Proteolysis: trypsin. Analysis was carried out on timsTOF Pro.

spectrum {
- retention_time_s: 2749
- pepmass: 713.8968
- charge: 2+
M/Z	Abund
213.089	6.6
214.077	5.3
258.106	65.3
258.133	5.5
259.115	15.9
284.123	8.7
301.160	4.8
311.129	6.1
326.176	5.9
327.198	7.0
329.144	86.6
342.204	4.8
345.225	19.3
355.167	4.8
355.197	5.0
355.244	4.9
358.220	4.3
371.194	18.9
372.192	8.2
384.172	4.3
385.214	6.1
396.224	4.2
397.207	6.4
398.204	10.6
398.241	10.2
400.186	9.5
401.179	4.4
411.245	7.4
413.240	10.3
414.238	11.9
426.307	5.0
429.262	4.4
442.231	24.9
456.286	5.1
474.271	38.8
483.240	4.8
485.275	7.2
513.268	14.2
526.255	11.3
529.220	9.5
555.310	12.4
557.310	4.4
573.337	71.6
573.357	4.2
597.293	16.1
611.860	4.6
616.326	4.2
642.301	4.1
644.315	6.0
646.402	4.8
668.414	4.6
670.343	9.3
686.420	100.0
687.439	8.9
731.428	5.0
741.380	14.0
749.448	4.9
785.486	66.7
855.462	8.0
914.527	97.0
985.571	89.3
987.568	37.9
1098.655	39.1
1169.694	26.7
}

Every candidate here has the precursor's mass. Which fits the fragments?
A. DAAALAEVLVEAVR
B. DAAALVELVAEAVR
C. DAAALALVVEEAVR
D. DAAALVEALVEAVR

Option A, DAAALAEVLVEAVR. The b and y ions that match come to 14 for A, 9 for B, 10 for C and 12 for D.

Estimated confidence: near certain, 99%
Ions assigned: 258.106 is b3 | 329.144 is b4 | 342.204 is internal EVL | 345.225 is y3 | 413.240 is internal LAEV | 414.238 is a5 | 442.231 is b5 | 474.271 is y4 | 485.275 is a6 | 513.268 is b6 | 573.337 is y5 | 611.860 is y12-H2O²⁺ | 668.414 is y6-H2O | 686.420 is y6 | 741.380 is b8 | 785.486 is y7 | 914.527 is y8 | 985.571 is y9 | 1098.655 is y10 | 1169.694 is y11